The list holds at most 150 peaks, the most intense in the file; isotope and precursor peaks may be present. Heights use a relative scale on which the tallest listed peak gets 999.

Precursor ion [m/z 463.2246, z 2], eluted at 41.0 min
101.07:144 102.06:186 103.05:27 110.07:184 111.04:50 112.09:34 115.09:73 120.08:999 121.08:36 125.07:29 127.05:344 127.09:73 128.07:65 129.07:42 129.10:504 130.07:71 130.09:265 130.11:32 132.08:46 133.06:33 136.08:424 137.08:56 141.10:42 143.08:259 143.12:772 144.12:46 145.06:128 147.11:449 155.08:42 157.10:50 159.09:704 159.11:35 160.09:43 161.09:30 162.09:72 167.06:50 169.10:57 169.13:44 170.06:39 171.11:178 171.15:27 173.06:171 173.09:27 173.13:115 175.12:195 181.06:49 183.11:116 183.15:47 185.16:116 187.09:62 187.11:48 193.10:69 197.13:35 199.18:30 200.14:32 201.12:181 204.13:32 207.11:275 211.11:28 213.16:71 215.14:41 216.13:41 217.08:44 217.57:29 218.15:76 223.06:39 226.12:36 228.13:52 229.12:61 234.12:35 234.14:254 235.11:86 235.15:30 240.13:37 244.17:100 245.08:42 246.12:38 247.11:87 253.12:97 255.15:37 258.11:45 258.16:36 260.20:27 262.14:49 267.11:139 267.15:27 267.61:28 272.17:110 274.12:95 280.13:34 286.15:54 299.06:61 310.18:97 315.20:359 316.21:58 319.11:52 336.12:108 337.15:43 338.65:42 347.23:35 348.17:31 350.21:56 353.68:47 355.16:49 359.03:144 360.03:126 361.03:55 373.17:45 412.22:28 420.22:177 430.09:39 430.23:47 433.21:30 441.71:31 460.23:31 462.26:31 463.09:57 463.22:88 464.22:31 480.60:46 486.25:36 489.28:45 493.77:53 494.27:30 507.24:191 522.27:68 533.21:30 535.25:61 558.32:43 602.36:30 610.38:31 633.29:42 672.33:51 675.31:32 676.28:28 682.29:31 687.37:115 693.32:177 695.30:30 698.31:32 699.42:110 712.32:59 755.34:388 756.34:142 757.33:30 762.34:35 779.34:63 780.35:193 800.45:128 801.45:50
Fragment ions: 129.10 y1-H2O, 130.09 y1-NH3, 130.11 y1-H2O+i, 136.08 Imm-Y, 137.08 Imm-Y+i, 143.12 a2, 144.12 a2+i, 147.11 y1, 159.09 Imm-W, 160.09 Imm-W+i, 171.11 b2, 200.14 a3, 216.13 y2-H2O, 228.13 b3, 234.14 y2, 235.15 y2+i, 336.12 int GYD, 420.22 y3, 463.22 prec(2+), 535.25 y4, 698.31 y5, 755.34 y6, 756.34 y6+i, 779.34 b7
Candidate sequences:
1. AVGYDWSK [99%]
Mods: none
Formula: C43H60N10O13
Theoretical neutral mass: 924.4341 Da
Error: +0.6 ppm
Cleavages seen: 6 of 7
Organism: Drosophila melanogaster
Observed mass: 924.435 Da

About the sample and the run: Material from Drosophila melanogaster was analysed. Proteolysis was carried out with trypsin. Instrument used: Q Exactive. Fragmentation used: HCD.